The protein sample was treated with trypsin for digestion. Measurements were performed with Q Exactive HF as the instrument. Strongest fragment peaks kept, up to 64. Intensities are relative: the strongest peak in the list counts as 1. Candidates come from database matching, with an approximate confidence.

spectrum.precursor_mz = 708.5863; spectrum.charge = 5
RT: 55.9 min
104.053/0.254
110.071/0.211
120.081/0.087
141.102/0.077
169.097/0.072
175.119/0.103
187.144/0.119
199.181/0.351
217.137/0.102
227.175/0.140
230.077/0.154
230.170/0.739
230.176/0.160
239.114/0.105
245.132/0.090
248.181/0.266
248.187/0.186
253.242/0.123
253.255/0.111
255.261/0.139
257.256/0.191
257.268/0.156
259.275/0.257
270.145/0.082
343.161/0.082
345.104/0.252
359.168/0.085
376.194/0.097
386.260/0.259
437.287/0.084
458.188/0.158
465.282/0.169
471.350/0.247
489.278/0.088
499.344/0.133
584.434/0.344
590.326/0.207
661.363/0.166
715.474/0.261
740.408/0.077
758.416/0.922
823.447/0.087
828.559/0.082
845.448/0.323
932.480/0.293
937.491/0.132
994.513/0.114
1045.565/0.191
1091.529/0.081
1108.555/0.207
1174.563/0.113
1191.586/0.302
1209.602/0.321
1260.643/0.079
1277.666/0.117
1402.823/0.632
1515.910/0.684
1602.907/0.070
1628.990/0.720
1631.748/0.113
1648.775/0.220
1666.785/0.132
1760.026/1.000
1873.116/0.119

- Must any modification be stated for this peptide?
  Yep: a TMT 6/10/11-plex tag on K20.

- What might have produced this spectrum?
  {"IITHPNFNGNTLDNDIMLIK(+229.16)LSSPATLNSR": "firm"}

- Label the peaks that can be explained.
  Imm-M (104.053) | Imm-H (110.071) | Imm-F (120.081) | PA-CO internal (141.102) | PA internal (169.097) | y1 (175.119) | a2 (199.181) | IM-CO internal (217.137) | b2 (227.175) | DN internal (230.077) | cleaved tag (230.170) | TH internal (239.114) | IM internal (245.132) | PAT internal (270.145) | LDN internal (343.161) | DND internal (345.104) | y3-NH3 (359.168) | y3 (376.194) | a4 (437.287) | LDND internal (458.188) | b4 (465.282) | IK(+229.16) internal (471.350) | y4 (489.278) | LIK(+229.16) internal (584.434) | y5 (590.326) | y6 (661.363) | MLIK(+229.16) internal (715.474) | y7-H2O (740.408) | y7 (758.416) | b7 (823.447) | y8 (845.448) | y9 (932.480) | b8 (937.491) | b9 (994.513) | y10 (1045.565) | b10-NH3 (1091.529) | b10 (1108.555) | b11-H2O (1191.586) | b11 (1209.602) | y11 (1402.823) | y12 (1515.910) | y13 (1628.990) | b15-H2O (1648.775) | b15 (1666.785) | y14 (1760.026) | y15 (1873.116)

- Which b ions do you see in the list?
  b2, b4, b7, b8, b9, b10, b11 and b15.

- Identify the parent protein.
  Trypsin (P00761, Sus scrofa), residues 78 to 107.

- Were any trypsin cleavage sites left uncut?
  Missed after K20; count 1.

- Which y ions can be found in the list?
  y1, y3, y4, y5, y6, y7, y8, y9, y10, y11, y12, y13, y14 and y15.